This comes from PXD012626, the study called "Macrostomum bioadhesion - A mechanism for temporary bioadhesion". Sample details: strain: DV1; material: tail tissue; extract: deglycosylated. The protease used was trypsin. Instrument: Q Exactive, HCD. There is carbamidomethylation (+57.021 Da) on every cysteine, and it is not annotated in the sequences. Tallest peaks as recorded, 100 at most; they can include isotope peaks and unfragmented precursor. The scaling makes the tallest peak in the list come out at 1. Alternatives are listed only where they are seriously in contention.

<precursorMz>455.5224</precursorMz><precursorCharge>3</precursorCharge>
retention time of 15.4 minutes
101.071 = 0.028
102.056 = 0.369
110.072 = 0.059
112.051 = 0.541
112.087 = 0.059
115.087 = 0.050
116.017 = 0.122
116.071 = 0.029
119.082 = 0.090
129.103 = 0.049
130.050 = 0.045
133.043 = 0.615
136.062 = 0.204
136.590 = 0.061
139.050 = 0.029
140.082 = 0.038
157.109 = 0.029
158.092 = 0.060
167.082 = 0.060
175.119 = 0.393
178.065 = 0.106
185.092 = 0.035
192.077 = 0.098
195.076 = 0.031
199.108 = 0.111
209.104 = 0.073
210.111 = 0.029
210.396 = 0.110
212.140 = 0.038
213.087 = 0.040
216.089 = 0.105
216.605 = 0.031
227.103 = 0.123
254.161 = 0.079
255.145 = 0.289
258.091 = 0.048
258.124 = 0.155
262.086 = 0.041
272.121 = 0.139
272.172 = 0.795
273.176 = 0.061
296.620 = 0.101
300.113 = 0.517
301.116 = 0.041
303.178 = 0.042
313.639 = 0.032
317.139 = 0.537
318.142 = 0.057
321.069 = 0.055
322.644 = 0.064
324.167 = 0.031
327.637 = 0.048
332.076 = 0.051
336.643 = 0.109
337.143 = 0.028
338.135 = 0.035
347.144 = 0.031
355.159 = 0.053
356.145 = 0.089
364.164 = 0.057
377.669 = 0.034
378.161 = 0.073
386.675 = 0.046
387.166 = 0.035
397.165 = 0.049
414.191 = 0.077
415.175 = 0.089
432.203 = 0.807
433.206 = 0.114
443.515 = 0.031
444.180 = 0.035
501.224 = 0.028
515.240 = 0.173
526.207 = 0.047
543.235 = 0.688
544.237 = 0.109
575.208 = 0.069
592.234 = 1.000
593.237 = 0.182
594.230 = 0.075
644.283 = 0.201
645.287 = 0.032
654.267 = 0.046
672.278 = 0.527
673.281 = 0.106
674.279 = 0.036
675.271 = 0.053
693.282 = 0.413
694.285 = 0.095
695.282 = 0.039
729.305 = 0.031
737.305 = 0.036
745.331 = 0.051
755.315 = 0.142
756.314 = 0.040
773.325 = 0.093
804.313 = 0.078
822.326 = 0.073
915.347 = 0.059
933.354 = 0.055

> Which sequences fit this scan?
CRPEETCCPR
ID confidence: 99%

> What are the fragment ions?
m/z 102.056: immonium E
m/z 112.087: immonium R-NH3
m/z 133.043: a1+
m/z 136.590: y2++
m/z 157.109: y1-H2O+
m/z 158.092: y1-NH3+
m/z 175.119: y1+
m/z 199.108: PE-CO internal
m/z 216.605: y3++
m/z 227.103: PE internal
m/z 254.161: y2-H2O+
m/z 255.145: y2-NH3+
m/z 258.091: CP internal
m/z 262.086: TC internal
m/z 272.121: b4++
m/z 272.172: y2+
m/z 273.176: y2+ 13C
m/z 296.620: y4++
m/z 300.113: b2-NH3+
m/z 301.116: b2-NH3+ 13C
m/z 317.139: b2+
m/z 318.142: b2+ 13C
m/z 321.069: CC internal
m/z 327.637: b5-H2O++
m/z 336.643: b5++
m/z 337.143: b5++ 13C
m/z 338.135: y5-H2O++
m/z 347.144: y5++
m/z 356.145: PEE internal
m/z 378.161: b6-H2O++
m/z 387.166: b6++
m/z 397.165: b3-NH3+
m/z 414.191: b3+
m/z 415.175: y3-NH3+
m/z 432.203: y3+
m/z 433.206: y3+ 13C
m/z 515.240: a4+
m/z 526.207: b4-NH3+
m/z 543.235: b4+
m/z 544.237: b4+ 13C
m/z 575.208: y4-NH3+
m/z 592.234: y4+
m/z 593.237: y4+ 13C
m/z 644.283: a5+
m/z 645.287: a5+ 13C
m/z 654.267: b5-H2O+
m/z 672.278: b5+
m/z 673.281: b5+ 13C
m/z 674.279: b5+ 13C2
m/z 675.271: y5-H2O+
m/z 693.282: y5+
m/z 694.285: y5+ 13C
m/z 695.282: y5+ 13C2
m/z 745.331: a6+
m/z 755.315: b6-H2O+
m/z 756.314: b6-H2O+ 13C
m/z 773.325: b6+
m/z 804.313: y6-H2O+
m/z 822.326: y6+
m/z 915.347: b7-H2O+
m/z 933.354: b7+

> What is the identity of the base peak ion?
m/z 592.234 is assigned as y4+, that is, the last 4 residues (CCPR), charge 1+.